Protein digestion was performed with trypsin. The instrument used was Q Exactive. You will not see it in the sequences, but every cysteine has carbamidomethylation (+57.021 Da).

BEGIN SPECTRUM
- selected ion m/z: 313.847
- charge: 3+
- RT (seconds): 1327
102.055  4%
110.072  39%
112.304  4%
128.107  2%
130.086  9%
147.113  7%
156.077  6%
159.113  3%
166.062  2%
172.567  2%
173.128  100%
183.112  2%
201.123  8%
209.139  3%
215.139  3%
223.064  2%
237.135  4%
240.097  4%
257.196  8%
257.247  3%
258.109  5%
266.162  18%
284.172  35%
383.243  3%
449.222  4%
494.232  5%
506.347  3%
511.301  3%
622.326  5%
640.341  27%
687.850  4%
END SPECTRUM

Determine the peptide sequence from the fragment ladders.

The 3+ precursor ion, m/z 313.847, has neutral mass 938.519 Da.

y ions read from the C-terminal end; the starting point is water plus a proton (19.018):
y1 147.113: +128.095 = K
y2 284.172: +137.059 = H
y3 383.243: +99.071 = V
y4 511.301: +128.058 = Q
y5 640.341: +129.040 = E
Difference between MH+ and the last y ion: 299.19 = a stretch of undetermined residues

Together the steps give {299.19}EQVHK, with each open stretch written as its mass.

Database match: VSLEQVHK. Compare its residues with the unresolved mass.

299.19 = VSL (calculated 299.185)
The whole peptide comes to 938.519 Da, against 938.519 measured.

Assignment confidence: confident, 99%
Fragment matches:
  147.11 y(1)
  284.17 y(2)
  383.24 y(3)
  511.30 y(4)
  640.34 y(5)
  130.09 y(1)-NH3
  266.16 y(2)-H2O
  622.33 y(5)-H2O
  159.11 a(2)
  173.13 internal-SL-CO
  183.11 internal-SL-H2O
  201.12 internal-SL
  209.14 internal-VH-CO
  237.14 internal-VH
  240.10 internal-EQ-H2O
  258.11 internal-EQ
  102.06 imm(E)
  110.07 imm(H)